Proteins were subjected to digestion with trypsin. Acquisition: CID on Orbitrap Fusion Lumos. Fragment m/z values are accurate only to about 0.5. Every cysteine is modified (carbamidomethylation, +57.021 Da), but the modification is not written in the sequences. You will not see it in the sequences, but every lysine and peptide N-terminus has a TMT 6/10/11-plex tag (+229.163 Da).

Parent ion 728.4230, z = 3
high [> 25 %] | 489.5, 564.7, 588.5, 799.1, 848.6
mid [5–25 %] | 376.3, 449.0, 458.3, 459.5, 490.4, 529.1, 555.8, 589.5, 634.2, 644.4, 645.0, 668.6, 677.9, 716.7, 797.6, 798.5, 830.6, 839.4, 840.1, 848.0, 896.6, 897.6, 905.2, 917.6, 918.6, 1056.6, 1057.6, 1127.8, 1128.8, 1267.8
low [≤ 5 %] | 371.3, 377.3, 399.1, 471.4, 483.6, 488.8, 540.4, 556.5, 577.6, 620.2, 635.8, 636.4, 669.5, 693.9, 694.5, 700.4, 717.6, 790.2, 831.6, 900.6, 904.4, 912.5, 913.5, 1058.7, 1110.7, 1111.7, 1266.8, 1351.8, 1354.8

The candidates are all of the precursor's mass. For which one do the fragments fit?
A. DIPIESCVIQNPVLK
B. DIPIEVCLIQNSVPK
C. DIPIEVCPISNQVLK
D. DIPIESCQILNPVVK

Select C (DIPIEVCPISNQVLK). Matched b and y ions: 9 for A, 11 for B, 18 for C and 6 for D.

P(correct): 0.99
Interpreted peaks: 376.3 -> y1+ | 377.3 -> y1+ iso1 | 449.0 -> b6++ | 458.3 -> b2+ | 471.4 -> y2-H2O+ | 489.5 -> y2+ | 490.4 -> y2+ iso1 | 529.1 -> b7++ | 564.7 -> y8++ | 577.6 -> b8++ | 588.5 -> y3+ | 589.5 -> y3+ iso1 | 634.2 -> b9++ | 644.4 -> y9++ | 668.6 -> b4+ or b10-H2O++ | 677.9 -> b10++ | 716.7 -> y4+ | 717.6 -> y4+ iso1 | 797.6 -> b5+ | 798.5 -> b12++ | 830.6 -> y5+ | 831.6 -> y5+ iso1 | 848.0 -> b13++ | 896.6 -> b6+ | 900.6 -> y6-NH3+ | 917.6 -> y6+ | 918.6 -> y6+ iso1 | 1056.6 -> b7+ | 1110.7 -> y8-NH3+ | 1111.7 -> y8-NH3+ iso1 | 1127.8 -> y8+ | 1266.8 -> b9+